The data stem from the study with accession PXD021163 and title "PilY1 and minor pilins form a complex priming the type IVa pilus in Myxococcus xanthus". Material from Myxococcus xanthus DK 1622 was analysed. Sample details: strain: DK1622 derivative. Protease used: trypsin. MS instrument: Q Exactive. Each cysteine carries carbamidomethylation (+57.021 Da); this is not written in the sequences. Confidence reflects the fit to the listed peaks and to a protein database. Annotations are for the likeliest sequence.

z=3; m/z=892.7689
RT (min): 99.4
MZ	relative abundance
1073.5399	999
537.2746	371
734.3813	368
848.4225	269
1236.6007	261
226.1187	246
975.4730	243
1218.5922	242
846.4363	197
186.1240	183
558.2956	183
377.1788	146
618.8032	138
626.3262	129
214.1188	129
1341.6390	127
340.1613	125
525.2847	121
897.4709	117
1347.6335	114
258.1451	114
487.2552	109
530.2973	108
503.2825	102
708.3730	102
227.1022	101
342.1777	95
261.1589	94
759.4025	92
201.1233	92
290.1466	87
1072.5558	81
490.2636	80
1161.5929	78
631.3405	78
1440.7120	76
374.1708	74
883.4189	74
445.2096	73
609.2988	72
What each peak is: y2 = 290.1466; y3 = 377.1788; y4 = 490.2636; y6 = 734.3813; y7 = 848.4225; y9 = 1073.5399; y9²⁺ = 537.2746; y10 = 1236.6007; y10²⁺ = 618.8032; b4 = 445.2096; b5 = 558.2956; b8 = 897.4709; b13 = 1341.6390; b14 = 1440.7120; y10-H2O = 1218.5922; a5 = 530.2973; internal-LS = 201.1233; internal-PQ = 226.1187; internal-PE = 227.1022; internal-FL = 261.1589; internal-PQN = 340.1613; internal-PEF = 374.1708; internal-PEFL = 487.2552
Match: APEFLPLEANSDGVYPQNPFLSN[Deamidated]R - 90%
Mods: deamidation on N23 | Molecular formula: C121H178N30O39 | Error: -0.7 ppm | Matched intensity: 69% | Bonds covered: 11 of 23 | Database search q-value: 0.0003 | Protein: TonB-dependent receptor (MXAN_4746, Q1D365) | Organism: Myxococcus xanthus | Residues the ladder does not order: A1-F4, P6-E8, A9-G13, P16-Q17, P19-F20, N23-R24